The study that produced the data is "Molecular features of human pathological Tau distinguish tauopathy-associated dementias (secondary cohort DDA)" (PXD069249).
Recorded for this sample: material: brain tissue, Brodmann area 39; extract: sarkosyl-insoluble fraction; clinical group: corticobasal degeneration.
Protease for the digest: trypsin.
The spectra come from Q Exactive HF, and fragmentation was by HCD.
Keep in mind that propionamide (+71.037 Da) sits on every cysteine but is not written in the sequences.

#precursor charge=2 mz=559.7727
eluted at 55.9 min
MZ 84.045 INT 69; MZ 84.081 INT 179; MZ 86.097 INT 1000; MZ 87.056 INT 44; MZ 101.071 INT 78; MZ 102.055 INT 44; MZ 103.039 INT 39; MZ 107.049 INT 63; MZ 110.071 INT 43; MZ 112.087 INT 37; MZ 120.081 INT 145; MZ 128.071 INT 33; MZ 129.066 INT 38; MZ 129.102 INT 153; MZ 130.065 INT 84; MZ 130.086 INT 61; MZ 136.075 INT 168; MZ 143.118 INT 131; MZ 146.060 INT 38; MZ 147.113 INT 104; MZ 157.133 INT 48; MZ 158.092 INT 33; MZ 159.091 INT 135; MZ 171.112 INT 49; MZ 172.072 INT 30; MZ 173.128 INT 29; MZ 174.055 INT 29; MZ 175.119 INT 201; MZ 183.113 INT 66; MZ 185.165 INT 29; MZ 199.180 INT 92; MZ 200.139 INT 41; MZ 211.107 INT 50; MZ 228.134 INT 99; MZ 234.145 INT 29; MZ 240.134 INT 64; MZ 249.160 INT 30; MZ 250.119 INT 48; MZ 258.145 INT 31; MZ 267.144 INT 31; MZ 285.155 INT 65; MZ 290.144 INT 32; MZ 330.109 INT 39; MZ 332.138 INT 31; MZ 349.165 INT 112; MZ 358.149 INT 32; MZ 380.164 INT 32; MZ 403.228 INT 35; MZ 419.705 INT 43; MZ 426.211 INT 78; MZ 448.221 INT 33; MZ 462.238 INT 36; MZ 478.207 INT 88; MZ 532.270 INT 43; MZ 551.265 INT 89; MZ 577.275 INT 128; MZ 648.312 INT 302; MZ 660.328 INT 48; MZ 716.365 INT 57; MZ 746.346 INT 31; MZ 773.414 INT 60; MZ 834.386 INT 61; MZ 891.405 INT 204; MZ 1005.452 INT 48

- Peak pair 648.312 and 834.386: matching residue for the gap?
  Gap of 186.074 observed, consistent with residue mass 186.079 for tryptophan (W).

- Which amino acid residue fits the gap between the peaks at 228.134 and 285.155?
  The peaks are 57.021 apart, matching glycine (G) with residue mass 57.021.

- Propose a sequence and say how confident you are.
  INGWAVECR
Probability correct: 99%

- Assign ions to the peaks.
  {"84.045": "imm. E-H2O", "86.097": "imm. L/I", "87.056": "imm. N", "102.055": "imm. E", "112.087": "imm. R-NH3", "143.118": "AV-CO internal", "158.092": "y1-NH3", "159.091": "imm. W", "171.112": "AV internal", "172.072": "NG internal", "175.119": "y1", "200.139": "a2", "211.107": "b2-NH3", "228.134": "b2", "267.144": "b3-H2O", "285.155": "b3", "332.138": "y2-NH3", "349.165": "y2", "358.149": "NGW internal", "478.207": "y3", "551.265": "precursor-NH3^2", "577.275": "y4", "648.312": "y5", "834.386": "y6", "891.405": "y7", "1005.452": "y8"}